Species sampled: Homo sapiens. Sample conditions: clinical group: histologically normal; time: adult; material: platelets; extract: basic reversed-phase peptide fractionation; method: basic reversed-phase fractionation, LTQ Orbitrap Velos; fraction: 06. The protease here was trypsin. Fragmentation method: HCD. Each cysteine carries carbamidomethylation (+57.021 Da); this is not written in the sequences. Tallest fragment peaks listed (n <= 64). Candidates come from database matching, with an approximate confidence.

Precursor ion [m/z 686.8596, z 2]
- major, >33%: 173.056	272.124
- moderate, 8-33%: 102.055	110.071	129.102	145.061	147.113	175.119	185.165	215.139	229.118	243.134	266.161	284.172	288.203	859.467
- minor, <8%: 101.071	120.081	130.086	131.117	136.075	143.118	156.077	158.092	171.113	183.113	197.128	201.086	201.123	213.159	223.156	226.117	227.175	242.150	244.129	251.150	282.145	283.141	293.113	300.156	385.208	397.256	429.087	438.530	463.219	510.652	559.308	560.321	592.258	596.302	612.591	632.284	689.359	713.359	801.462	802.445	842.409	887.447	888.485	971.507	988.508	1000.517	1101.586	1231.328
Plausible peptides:
* (+43.01)-EVLEGLEYLHK - 99%
Chemical formula: C62H97N15O20
Precursor error: +0.9 ppm
Species: Homo sapiens
Observed mass: 1371.705 Da
What each peak is: 102.055 -> Imm-E, 110.071 -> Imm-H, 129.102 -> y1-H2O, 130.086 -> y1-NH3, 136.075 -> Imm-Y, 143.118 -> internal GL-CO, 145.061 -> a1, 147.113 -> y1, 171.113 -> internal GL, 173.056 -> b1, 185.165 -> internal VL-CO, 213.159 -> internal VL, 215.139 -> internal LE-CO, 223.156 -> internal LH-CO, 243.134 -> internal LE, 244.129 -> a2, 251.150 -> internal LH, 266.161 -> y2-H2O, 272.124 -> b2, 282.145 -> internal LEG-H2O, 284.172 -> y2, 293.113 -> internal EY, 300.156 -> internal LEG, 385.208 -> b3, 397.256 -> y3, 463.219 -> internal GLEY, 560.321 -> y4, 689.359 -> y5, 802.445 -> y6, 859.467 -> y7, 988.508 -> y8, 1101.586 -> y9